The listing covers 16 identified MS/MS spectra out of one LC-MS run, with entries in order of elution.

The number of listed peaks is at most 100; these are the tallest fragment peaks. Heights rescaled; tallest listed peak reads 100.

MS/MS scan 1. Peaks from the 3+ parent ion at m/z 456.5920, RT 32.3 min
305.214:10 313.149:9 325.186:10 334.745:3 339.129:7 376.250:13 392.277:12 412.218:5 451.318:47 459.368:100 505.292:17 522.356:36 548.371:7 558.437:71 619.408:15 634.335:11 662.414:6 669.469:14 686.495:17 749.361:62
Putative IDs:
* (tmtpro)-AEEDPAK(tmtpro) | 99%
Calculated monoisotopic mass: 1366.7589 Da
Intensity explained: 45%
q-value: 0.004
Precursor neutral mass: 1366.754 Da
Peak annotations: whole tag at 305.214; b1 at 376.250; y1 at 451.318; b2 at 505.292; y2 at 522.356; y3 at 619.408; b3 at 634.335; b4 at 749.361

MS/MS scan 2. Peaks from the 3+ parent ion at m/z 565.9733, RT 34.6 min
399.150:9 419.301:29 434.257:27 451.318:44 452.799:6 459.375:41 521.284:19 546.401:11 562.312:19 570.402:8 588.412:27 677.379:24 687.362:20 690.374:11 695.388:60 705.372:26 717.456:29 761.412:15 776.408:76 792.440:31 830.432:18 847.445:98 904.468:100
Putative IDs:
* (tmtpro)-ESPSAAGPEDK(tmtpro) | 99%
Calculated monoisotopic mass: 1694.8972 Da
Intensity explained: 71%
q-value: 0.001
Precursor neutral mass: 1694.898 Da
Peak annotations: int GPED at 399.150; b1 at 434.257; y1 at 451.318; b2 at 521.284; y3-H2O at 677.379; b4-H2O at 687.362; y3 at 695.388; b4 at 705.372; b5 at 776.408; y4 at 792.440; b6 at 847.445; b7 at 904.468

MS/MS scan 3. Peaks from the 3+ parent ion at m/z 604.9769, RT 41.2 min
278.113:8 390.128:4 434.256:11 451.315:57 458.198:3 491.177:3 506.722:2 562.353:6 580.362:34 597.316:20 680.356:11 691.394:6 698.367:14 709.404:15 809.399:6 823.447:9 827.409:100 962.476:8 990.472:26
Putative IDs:
* (tmtpro)-EYTEYNEEK(tmtpro) | 99%
Calculated monoisotopic mass: 1811.9075 Da
Intensity explained: 96%
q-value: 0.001
Precursor neutral mass: 1811.909 Da
Peak annotations: int YN at 278.113; b1 at 434.256; y1 at 451.315; y2-H2O at 562.353; y2 at 580.362; b2 at 597.316; b3-H2O at 680.356; y3-H2O at 691.394; b3 at 698.367; y3 at 709.404; b4-H2O at 809.399; y4 at 823.447; b4 at 827.409; a5 at 962.476; b5 at 990.472

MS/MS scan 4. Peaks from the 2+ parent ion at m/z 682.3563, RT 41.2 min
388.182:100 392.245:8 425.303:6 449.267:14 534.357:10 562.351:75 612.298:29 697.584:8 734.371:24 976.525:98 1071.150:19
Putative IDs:
* (tmtpro)-SGIPTSEPGSQ | 90%
Calculated monoisotopic mass: 1362.6952 Da
Intensity explained: 78%
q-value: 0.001
Precursor neutral mass: 1362.698 Da
Peak annotations: y4 at 388.182; b1 at 392.245; b2 at 449.267; a3 at 534.357; b3 at 562.351; b7 at 976.525

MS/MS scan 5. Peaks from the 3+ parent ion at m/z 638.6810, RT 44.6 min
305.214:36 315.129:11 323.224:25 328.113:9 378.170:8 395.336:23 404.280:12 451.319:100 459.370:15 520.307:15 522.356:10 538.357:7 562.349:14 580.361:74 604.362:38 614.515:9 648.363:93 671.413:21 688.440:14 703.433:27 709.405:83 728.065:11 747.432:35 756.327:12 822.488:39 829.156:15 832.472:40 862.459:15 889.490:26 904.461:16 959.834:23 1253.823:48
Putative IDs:
* (tmtpro)-GGTQVDTEIEEK(tmtpro) | 99%
Calculated monoisotopic mass: 1913.0239 Da
Intensity explained: 54%
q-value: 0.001
Precursor neutral mass: 1913.021 Da
Peak annotations: whole tag at 305.214; y1 at 451.319; b3 at 520.307; y2-H2O at 562.349; y2 at 580.361; b4 at 648.363; y3 at 709.405; b5 at 747.432; y4 at 822.488; b6 at 862.459

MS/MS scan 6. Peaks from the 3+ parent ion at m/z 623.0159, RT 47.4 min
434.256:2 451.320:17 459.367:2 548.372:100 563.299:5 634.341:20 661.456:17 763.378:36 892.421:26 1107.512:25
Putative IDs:
* (tmtpro)-EEAEETNVLPK(tmtpro) | 99%
Calculated monoisotopic mass: 1866.0232 Da
Intensity explained: 99%
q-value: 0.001
Precursor neutral mass: 1866.026 Da
Peak annotations: b1 at 434.256; y1 at 451.320; y2 at 548.372; b2 at 563.299; b3 at 634.341; y3 at 661.456; b4 at 763.378; b5 at 892.421; b7 at 1107.512

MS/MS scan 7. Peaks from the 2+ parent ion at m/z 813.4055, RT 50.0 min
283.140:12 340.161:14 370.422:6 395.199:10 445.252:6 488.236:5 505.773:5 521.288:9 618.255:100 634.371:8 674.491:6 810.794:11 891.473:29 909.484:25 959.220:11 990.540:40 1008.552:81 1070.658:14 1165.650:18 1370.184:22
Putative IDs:
* (tmtpro)-SEISSTVPQGGME | 90%
Calculated monoisotopic mass: 1624.7939 Da
Intensity explained: 74%
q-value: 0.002
Precursor neutral mass: 1624.796 Da
Peak annotations: int PQG at 283.140; int PQGG at 340.161; b2 at 521.288; y6 at 618.255; b3 at 634.371; b6-H2O at 891.473; b6 at 909.484; b7-H2O at 990.540; b7 at 1008.552

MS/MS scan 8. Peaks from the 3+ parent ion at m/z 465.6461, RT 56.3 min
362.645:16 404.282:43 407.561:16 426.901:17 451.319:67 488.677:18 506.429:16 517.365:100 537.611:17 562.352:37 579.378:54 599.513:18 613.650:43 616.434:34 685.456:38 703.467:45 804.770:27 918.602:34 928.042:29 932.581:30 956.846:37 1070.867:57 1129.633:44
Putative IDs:
* (tmtpro)-VLVSLQK(tmtpro) | 99%
Calculated monoisotopic mass: 1393.9154 Da
Intensity explained: 50%
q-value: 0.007
Precursor neutral mass: 1393.916 Da
Peak annotations: b1 at 404.282; y1 at 451.319; b2 at 517.365; y2-NH3 at 562.352; y2 at 579.378; b3 at 616.434; b4-H2O at 685.456; b4 at 703.467

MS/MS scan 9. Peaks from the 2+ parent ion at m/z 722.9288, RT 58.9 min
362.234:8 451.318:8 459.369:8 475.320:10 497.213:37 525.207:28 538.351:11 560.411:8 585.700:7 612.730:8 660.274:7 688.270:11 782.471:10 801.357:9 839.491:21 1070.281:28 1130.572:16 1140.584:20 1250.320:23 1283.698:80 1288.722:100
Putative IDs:
* (tmtpro)-GLMGPFSK(tmtpro) | 90%
Calculated monoisotopic mass: 1443.8405 Da
Intensity explained: 15%
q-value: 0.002
Precursor neutral mass: 1443.843 Da
Peak annotations: b1 at 362.234; y1 at 451.318; b2 at 475.320; y2 at 538.351; y4 at 782.471; y5 at 839.491

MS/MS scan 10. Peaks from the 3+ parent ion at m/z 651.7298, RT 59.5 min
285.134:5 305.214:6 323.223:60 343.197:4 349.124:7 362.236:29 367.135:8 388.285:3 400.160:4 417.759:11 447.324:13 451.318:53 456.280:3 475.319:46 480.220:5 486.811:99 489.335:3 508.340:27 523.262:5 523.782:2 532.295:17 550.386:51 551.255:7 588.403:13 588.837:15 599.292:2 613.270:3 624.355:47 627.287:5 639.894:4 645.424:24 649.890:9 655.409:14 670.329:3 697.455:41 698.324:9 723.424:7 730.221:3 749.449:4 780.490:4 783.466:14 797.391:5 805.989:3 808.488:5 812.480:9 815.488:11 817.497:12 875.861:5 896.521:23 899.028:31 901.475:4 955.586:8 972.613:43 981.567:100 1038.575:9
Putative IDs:
* (tmtpro)-VRLLADPTGAFGK(tmtpro) | 90%
Calculated monoisotopic mass: 1952.1704 Da
Intensity explained: 40%
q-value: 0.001
Precursor neutral mass: 1952.168 Da
Peak annotations: whole tag at 305.214; y1 at 451.318; b6^2+ at 486.811; y2 at 508.340; b10^2+ at 649.890; y3 at 655.409; b11^2+ at 723.424; y5 at 783.466; b6-NH3 at 955.586; b6 at 972.613; y7 at 981.567

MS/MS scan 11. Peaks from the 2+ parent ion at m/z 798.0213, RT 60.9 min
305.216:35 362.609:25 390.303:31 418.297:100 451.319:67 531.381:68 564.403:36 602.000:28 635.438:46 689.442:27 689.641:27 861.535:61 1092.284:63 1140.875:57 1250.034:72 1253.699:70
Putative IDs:
* (tmtpro)-LIGTATVALK(tmtpro) | 99%
Calculated monoisotopic mass: 1594.0315 Da
Intensity explained: 55%
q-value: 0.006
Precursor neutral mass: 1594.028 Da
Peak annotations: whole tag at 305.216; a1 at 390.303; b1 at 418.297; y1 at 451.319; b2 at 531.381; y2 at 564.403; y3 at 635.438; b6 at 861.535

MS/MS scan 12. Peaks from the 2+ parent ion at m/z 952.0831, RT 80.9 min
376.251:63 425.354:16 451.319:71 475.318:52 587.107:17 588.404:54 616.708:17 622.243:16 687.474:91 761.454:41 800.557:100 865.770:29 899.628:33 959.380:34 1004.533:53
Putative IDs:
* (tmtpro)-AVIVLVENFYK(tmtpro) | 99%
Calculated monoisotopic mass: 1902.1476 Da
Intensity explained: 81%
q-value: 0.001
Precursor neutral mass: 1902.152 Da
Peak annotations: b1 at 376.251; y1 at 451.319; b2 at 475.318; b3 at 588.404; b4 at 687.474; y3 at 761.454; b5 at 800.557; b6 at 899.628; y5 at 1004.533

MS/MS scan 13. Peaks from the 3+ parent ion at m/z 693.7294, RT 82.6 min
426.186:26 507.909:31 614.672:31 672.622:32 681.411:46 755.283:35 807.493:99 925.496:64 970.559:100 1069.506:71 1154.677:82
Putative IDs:
* (tmtpro)-FLLEYIAPM(ox)TEK(tmtpro) | 90%
Calculated monoisotopic mass: 2078.1619 Da
Intensity explained: 63%
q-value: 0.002
Precursor neutral mass: 2078.166 Da
Peak annotations: y3 at 681.411; b4 at 807.493; y5 at 925.496; b5 at 970.559; b7 at 1154.677

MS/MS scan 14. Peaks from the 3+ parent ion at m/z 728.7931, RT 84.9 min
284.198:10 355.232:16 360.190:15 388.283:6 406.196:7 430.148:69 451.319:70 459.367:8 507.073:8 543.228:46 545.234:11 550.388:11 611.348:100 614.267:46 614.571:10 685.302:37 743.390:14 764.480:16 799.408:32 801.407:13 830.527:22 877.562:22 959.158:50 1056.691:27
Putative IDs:
* (tmtpro)-ALILDIIHNIDVVK(tmtpro) | 90%
Calculated monoisotopic mass: 2183.3539 Da
Intensity explained: 25%
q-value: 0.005
Precursor neutral mass: 2183.357 Da
Peak annotations: y1 at 451.319; y2 at 550.388; y4 at 764.480; b5 at 830.527; y5 at 877.562; b7 at 1056.691

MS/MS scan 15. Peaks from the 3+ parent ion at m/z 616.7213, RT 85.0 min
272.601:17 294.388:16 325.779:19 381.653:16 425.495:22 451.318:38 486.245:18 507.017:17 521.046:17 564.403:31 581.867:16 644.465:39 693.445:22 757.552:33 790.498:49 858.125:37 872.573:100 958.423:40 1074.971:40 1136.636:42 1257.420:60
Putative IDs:
* (tmtpro)-LLLIDWPELK(tmtpro) | 99%
Calculated monoisotopic mass: 1847.1418 Da
Intensity explained: 46%
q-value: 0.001
Precursor neutral mass: 1847.142 Da
Peak annotations: y1 at 451.318; y2 at 564.403; b3 at 644.465; y3 at 693.445; b4 at 757.552; y4 at 790.498; b5 at 872.573

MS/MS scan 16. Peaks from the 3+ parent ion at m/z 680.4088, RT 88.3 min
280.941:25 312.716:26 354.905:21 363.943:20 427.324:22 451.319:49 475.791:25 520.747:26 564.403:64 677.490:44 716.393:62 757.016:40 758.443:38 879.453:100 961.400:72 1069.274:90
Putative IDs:
* (tmtpro)-TFYYLEQLILK(tmtpro) | 99%
Calculated monoisotopic mass: 2038.2000 Da
Intensity explained: 44%
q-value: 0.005
Precursor neutral mass: 2038.205 Da
Peak annotations: y1 at 451.319; y2 at 564.403; y3 at 677.490; b3 at 716.393; b4 at 879.453

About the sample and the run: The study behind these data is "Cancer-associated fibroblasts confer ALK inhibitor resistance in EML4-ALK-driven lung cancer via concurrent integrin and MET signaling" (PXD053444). Species of origin: Homo sapiens. Urea lysis, reduction/alkylation, Lys-C digestion, TMTpro 16-plex labelling, pooling, high-pH reversed-phase fractionation into 24 concatenated fractions; nanoLC C18 120-min gradient, Q Exactive HF-X, top-20 DDA. Recorded for this sample: run type: fraction series; extract: whole proteome (no phospho-enrichment); tmt channels: vehicle (DMSO) or ALK inhibitor (AL1), monoculture or coculture with fibroblasts, 4 replicates each; fraction: 05.